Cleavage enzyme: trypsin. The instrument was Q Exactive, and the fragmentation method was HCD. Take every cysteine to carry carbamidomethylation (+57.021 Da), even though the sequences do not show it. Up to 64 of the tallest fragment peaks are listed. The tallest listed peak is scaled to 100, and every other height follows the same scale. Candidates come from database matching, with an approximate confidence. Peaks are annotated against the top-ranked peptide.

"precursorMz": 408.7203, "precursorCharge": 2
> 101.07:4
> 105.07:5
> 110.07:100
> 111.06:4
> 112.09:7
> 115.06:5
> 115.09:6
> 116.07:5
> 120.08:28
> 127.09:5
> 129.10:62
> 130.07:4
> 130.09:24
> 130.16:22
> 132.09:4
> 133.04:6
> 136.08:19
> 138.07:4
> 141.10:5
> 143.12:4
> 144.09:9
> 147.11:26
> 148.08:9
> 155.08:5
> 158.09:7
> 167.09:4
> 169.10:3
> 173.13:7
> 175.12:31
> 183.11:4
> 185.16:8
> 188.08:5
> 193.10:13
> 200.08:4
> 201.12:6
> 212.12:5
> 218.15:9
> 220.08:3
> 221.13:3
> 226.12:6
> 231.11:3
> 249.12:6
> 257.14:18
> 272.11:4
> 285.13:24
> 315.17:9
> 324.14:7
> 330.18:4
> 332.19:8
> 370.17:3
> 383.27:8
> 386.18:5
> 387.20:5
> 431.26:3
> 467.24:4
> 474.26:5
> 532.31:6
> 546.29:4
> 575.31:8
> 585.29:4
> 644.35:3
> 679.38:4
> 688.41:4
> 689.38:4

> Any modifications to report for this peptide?
No, none to report.

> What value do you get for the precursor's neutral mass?
The expression (m/z − 1.00728) × 2 evaluates to 815.426 Da.

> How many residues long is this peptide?
7 residues in total.

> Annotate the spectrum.
- 110.07: imm H
- 120.08: imm F
- 129.10: y1-18
- 130.09: y1-17
- 147.11: y1
- 201.12: y2-17
- 218.15: y2
- 221.13: int. FT-28
- 231.11: int. FT-18
- 249.12: int. FT
- 257.14: a2
- 285.13: b2
- 315.17: y3-17
- 332.19: y3
- 386.18: b3
- 431.26: y4
- 467.24: b4-18
- 532.31: y5
- 679.38: y6

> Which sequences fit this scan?
HFTVNAK
Confidence in the match: 0.99

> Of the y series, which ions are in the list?
y1, y2, y3, y4, y5 and y6.

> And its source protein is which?
Filamin-A (FLNA, P21333, Homo sapiens), residues 894 to 900.